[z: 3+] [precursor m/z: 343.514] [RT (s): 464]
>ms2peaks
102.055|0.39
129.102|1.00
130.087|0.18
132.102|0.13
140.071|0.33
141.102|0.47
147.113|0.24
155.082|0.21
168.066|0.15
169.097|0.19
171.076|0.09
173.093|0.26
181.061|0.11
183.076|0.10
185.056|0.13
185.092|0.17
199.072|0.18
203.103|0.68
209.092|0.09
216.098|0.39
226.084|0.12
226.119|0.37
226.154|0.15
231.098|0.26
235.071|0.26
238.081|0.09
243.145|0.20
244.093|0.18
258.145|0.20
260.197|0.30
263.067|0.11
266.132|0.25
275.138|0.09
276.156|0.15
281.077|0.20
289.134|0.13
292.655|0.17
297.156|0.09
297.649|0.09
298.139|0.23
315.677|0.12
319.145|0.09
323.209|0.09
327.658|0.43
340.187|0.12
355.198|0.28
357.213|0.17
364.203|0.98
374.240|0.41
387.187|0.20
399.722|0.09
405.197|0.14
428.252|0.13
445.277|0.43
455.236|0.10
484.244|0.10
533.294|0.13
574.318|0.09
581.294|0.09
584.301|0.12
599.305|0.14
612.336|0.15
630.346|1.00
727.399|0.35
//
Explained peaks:
immonium E 102.055
y1-H2O 129.102
y1-NH3 130.087
y1 147.113
y3 2+ 203.103
b2 231.098
y2-H2O 258.145
y2 276.156
internal-EAP 298.139
y5 2+ 315.677
internal-PPK 323.209
y6-H2O 2+ 355.198
y6 2+ 364.203
y3-H2O 387.187
y7 2+ 399.722
y3 405.197
y8-H2O 2+ 455.236
internal-PKEE 484.244
y4 533.294
internal-PPKEE 581.294
y5-H2O 612.336
y5 630.346
y6 727.399
Interpretation: TEAPPKEEK [very high, 99%]
Theoretical neutral mass: 1027.5186 Da
Explained intensity: 48%
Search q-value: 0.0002
Source protein: Photosystem I reaction center subunit II, chloroplastic (D9Q98_007512, A0A9D4TLJ5)
Position in protein: 39-47
Precursor neutral mass: 1027.520 Da
Residues whose order the peaks leave open: T1-E2

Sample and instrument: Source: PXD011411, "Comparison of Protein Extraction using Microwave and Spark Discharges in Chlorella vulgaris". In terms of species, the sample is from Chlorella vulgaris. Pellets bead-homogenised in TRIS/NaCl/TCEP buffer with CHAPS rinse; acetone precipitation, TCEP reduction, iodoacetamide alkylation, trypsin digestion, C18 stage-tip desalting; nano-LC reversed-phase C18 245 min gradient on Q Exactive, DDA Top10 HCD, label-free. Digestion enzyme: trypsin. Mass spectrometer Q Exactive, fragmentation HCD.